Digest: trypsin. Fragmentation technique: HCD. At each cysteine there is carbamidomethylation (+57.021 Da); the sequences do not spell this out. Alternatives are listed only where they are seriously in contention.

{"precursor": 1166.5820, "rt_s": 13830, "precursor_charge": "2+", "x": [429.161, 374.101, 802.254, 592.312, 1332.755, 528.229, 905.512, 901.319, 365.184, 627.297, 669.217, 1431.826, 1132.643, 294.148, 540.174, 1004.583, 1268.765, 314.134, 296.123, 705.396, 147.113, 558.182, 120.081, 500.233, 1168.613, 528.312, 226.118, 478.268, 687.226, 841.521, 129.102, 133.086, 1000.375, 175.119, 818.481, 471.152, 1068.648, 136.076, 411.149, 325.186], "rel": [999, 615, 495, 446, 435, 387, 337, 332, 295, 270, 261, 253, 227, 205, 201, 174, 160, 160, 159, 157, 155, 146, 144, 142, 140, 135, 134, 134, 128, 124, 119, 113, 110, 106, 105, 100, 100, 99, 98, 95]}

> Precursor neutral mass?
M = (m/z − 1.00728) × 2 = 2331.149 Da.

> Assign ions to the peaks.
147.113 [y(1) +K]; 294.148 [y(2) +M[Oxidation]]; 365.184 [y(3) +A]; 478.268 [y(4) +L]; 592.312 [y(5) +N]; 705.396 [y(6) +I]; 818.481 [y(7) +L]; 905.512 [y(8) +S]; 1004.583 [y(9) +V]; 1132.643 [y(10) +Q]; 1332.755 [y(12) +SL]; 1431.826 [y(13) +V]; 374.101 [b(3) +[Gln->pyro-Glu]-QDM[Oxidation]]; 471.152 [b(4) +P]; 558.182 [b(5) +S]; 687.226 [b(6) +E]; 802.254 [b(7) +D]; 901.319 [b(8) +V]; 129.102 [y(1)-H2O]; 528.312 [y(5)-CH4SO]; 1268.765 [y(12)-CH4SO]; 540.174 [b(5)-H2O]; 669.217 [b(6)-H2O]; 296.123 [int(PSE-H2O)]; 314.134 [int(PSE)]; 429.161 [int(PSED)]; 528.229 [int(PSEDV)]; 627.297 [int(PSEDVV)]

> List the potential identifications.
[Gln->pyro-Glu]-QDM[Oxidation]PSEDVVSLQVSLINLAM[Oxidation]K (prob. 0.99)